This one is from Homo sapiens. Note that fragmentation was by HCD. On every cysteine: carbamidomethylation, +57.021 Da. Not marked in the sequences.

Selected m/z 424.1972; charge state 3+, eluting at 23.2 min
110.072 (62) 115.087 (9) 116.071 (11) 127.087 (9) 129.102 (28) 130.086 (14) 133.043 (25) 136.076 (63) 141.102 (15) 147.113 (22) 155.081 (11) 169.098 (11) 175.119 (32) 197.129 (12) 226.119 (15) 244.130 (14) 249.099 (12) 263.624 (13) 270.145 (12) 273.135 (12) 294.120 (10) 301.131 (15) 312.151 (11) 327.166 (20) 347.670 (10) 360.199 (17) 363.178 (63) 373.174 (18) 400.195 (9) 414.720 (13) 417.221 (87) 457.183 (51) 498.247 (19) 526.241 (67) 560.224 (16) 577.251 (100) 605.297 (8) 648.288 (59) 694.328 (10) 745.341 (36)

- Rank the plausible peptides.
  PQHYPACGGQR
Est. probability: 99%

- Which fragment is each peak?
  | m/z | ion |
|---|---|
| 577.251 | y5 |
| 417.221 | y4 |
| 526.241 | b4 |
| 363.178 | b3 |
| 136.076 | Y immonium |
| 110.072 | H immonium |
| 648.288 | y6 |
| 745.341 | y7 |
| 175.119 | y1 |
| 133.043 | C(cam) immonium |
| 498.247 | a4 |
| 373.174 | y7++ |
| 360.199 | y3 |
| 560.224 | y5-NH3 |
| 141.102 | internal-PA-CO |
| 226.119 | b2 |
| 301.131 | internal-HY |
| 263.624 | b4++ |
| 273.135 | internal-HY-CO |
| 169.098 | internal-PA |
| 312.151 | b5++ |
| 694.328 | b6 |
| 347.670 | b6++ |
| 400.195 | y4-NH3 |

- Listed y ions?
  y1, y3, y4, y5, y6 and y7.